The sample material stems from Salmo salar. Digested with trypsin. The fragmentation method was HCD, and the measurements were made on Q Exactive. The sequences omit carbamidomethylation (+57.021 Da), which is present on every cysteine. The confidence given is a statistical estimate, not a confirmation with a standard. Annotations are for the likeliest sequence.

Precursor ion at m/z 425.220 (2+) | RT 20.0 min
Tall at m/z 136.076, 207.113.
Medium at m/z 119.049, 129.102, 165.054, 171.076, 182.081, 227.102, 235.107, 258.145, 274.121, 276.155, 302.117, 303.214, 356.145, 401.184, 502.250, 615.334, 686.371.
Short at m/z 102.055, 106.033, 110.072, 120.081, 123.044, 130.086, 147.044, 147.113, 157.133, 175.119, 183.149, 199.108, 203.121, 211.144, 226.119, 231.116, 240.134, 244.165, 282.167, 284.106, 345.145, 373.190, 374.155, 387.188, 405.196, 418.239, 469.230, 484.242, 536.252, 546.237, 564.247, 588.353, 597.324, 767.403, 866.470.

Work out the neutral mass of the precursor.
Take the m/z, subtract 1.00728, multiply what remains by 2, and you get 848.425 Da.

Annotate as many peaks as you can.
y1 +K = 147.113, y2 +E = 276.155, y3 +E = 405.196, y4 +P = 502.250, y5 +L = 615.334, y6 +A = 686.371, b2 +YA = 235.107, y1-H2O = 129.102, y1-NH3 = 130.086, y2-H2O = 258.145, y3-H2O = 387.188, y4-H2O = 484.242, y5-H2O = 597.324, a2 = 207.113, internal-LP-CO = 183.149, internal-PE-CO = 199.108, internal-LP = 211.144, internal-PE = 227.102, internal-PEE = 356.145, internal-LPEE = 469.230, Imm-E = 102.055, Imm-Y = 136.076

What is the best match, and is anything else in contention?
YALPEEK - 0.99

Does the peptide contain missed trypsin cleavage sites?
Zero missed sites.

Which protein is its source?
Complement C3 (LOC106595495, A0A1S3QRL5), residues 1349 to 1355 (not unique: other genes encoding it, 2).